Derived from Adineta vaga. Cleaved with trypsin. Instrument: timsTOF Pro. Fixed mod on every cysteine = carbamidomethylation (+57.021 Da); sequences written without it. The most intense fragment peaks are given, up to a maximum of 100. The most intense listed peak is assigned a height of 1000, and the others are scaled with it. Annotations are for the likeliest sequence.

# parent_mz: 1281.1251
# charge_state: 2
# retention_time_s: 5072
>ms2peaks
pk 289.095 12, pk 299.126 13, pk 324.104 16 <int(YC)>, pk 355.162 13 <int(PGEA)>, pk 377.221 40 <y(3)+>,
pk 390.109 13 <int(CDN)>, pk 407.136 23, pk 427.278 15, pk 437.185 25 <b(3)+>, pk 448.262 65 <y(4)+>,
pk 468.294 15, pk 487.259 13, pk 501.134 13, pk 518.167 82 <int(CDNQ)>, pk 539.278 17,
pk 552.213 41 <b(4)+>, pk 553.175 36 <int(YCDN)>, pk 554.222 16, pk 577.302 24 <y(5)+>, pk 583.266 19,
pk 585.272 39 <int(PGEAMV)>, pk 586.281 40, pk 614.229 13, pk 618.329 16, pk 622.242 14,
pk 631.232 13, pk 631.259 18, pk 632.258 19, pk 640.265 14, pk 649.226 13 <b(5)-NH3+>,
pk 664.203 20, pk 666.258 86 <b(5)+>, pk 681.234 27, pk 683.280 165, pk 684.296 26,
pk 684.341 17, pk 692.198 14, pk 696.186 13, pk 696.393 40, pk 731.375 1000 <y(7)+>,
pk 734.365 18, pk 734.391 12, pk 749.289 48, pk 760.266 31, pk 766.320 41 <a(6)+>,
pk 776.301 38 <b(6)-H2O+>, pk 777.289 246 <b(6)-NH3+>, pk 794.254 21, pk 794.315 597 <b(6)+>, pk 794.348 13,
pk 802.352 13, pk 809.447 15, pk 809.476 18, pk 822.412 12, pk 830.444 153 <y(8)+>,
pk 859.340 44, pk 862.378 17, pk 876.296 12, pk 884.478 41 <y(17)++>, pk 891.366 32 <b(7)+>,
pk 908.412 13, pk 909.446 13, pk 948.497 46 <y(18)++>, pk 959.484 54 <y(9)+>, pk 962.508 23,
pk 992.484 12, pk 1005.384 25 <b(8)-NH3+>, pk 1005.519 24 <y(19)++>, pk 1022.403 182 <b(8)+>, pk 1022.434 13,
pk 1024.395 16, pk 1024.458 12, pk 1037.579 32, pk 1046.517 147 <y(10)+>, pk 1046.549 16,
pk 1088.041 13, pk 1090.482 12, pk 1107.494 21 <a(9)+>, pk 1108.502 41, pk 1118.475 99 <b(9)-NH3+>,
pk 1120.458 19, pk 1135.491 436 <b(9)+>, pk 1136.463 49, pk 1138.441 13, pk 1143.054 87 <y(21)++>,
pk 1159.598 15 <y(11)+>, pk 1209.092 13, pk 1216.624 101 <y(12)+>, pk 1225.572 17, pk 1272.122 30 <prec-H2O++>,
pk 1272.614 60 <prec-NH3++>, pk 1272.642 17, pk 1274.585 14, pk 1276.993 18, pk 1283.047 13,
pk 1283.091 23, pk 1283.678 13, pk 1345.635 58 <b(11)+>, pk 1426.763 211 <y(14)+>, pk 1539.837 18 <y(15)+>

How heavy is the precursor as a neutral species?
Take the m/z, subtract 1.00728, multiply what remains by 2, and you get 2560.236 Da.

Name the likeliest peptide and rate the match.
1) IYCDNQPMLPIGLSEVPGEAMVK, probability 99%

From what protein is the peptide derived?
Casein kinase II subunit beta (EDS130_LOCUS9128, A0A813YQM4, Adineta ricciae), residues 605 to 627; the same sequence is also encoded elsewhere (other genes: 4).

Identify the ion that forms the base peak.
The identity of the m/z 731.375 peak is y(7)+: the last 7 residues (PGEAMVK), charge 1+.

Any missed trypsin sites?
It has none.

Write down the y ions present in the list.
y3, y4, y5, y7, y8, y9, y10, y11, y12, y14, y15, y17, y18, y19 and y21.